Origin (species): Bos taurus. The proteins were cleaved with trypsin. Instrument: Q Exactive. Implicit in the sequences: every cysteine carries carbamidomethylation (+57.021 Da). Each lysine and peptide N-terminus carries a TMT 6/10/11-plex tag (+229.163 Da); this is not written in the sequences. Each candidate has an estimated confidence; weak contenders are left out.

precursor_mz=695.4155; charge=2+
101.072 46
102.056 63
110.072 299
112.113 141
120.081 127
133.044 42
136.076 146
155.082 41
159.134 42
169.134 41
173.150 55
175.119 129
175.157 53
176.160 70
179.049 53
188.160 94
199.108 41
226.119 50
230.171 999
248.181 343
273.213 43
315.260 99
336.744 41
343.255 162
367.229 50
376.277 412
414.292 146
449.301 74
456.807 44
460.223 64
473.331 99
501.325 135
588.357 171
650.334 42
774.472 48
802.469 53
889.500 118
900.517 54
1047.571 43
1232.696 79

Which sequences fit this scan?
{"LASPGFPDK": "99%"}

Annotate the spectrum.
376.28 → y1
588.36 → y3
889.50 → y6
1047.57 → y8
343.26 → b1
414.29 → b2
501.33 → b3
802.47 → b6
315.26 → a1
473.33 → a3
774.47 → a6
120.08 → imm(F)
230.17 → cleaved tag

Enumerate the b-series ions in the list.
b1, b2, b3 and b6.

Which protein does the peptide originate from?
Complement C1s subcomponent (MASP2, E1BJ49), residues 30 to 38.

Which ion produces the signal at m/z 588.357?
m/z 588.357 is assigned as y3, that is, the last 3 residues (PDK), charge 1+.